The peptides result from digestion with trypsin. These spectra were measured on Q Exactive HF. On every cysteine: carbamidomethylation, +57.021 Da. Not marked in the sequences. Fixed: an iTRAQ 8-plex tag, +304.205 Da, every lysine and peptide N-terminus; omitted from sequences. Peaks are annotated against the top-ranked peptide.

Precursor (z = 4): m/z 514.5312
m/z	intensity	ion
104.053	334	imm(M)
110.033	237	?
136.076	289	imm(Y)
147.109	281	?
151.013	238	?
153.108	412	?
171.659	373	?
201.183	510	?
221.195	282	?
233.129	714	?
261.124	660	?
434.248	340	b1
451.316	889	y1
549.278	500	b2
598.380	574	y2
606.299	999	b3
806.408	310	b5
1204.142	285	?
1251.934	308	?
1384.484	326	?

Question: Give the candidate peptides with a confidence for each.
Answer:
#1 EDGVTPYMIFFK, firm, 99%

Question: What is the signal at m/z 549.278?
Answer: m/z 549.278: b2, the first 2 residues (ED), charge 1+.

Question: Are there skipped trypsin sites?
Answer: None present.